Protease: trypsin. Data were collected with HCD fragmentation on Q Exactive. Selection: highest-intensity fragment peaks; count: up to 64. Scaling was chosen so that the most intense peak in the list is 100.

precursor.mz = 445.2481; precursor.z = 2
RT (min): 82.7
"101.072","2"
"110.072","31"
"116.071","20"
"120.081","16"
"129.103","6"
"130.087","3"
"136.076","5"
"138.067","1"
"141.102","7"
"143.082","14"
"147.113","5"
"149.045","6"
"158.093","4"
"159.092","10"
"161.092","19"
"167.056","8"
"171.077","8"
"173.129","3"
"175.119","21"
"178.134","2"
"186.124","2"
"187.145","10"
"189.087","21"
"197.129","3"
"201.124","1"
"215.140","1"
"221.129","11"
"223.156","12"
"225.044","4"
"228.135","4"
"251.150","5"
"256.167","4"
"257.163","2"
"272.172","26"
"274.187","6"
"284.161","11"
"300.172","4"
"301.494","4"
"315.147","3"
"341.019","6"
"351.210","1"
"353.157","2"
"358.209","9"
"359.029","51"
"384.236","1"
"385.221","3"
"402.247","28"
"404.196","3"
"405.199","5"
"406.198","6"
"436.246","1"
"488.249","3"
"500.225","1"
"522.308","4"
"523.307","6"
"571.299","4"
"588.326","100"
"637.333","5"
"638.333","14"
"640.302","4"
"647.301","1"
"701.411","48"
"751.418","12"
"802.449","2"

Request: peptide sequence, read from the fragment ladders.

Precursor at m/z 445.2481 and 2+, hence neutral mass 888.482 Da.

y ladder, read from the C-terminal end, beginning with water plus a proton (19.018):
y1 175.119: +156.101 = R
y2 274.187: +99.068 = V
y3 402.247: +128.060 = Q
y4 588.326: +186.079 = W
y5 701.411: +113.085 = L/I
Step from the last y ion to MH+: 188.08 = a gap, perhaps G + M, or S + T

b ions: N-terminus first, starting mass one proton (1.007):
b2 189.087: +188.080 = a gap, perhaps G + M, or S + T
b4 488.249: +299.162 = a gap, perhaps L/I + W
Remaining mass between the last b ion and MH+ - H2O: 383.23 = an unassigned stretch

Sequence with mass gaps: <gap 188.080>LWQVR. L stands for leucine or isoleucine, which have the same mass.

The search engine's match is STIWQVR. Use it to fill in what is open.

ST weighs 188.080, for the gap of 188.080.
Calculated mass 888.482 Da; observed 888.482 Da.

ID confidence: 99%
Annotated peaks: 101.07 -> imm(Q), 158.09 -> y(1)-NH3, 159.09 -> imm(W), 161.09 -> a(2), 171.08 -> b(2)-H2O, 175.12 -> y(1), 187.15 -> int TI-CO, 189.09 -> b(2), 197.13 -> int TI-H2O, 215.14 -> int TI, 228.14 -> int QV, 257.16 -> y(2)-NH3, 274.19 -> y(2), 284.16 -> b(3)-H2O, 300.17 -> int IW, 315.15 -> int WQ, 351.21 -> y(5)++, 384.24 -> y(3)-H2O, 385.22 -> y(3)-NH3, 402.25 -> y(3), 436.25 -> precursor-H2O++, 488.25 -> b(4), 571.30 -> y(4)-NH3, 588.33 -> y(4), 701.41 -> y(5)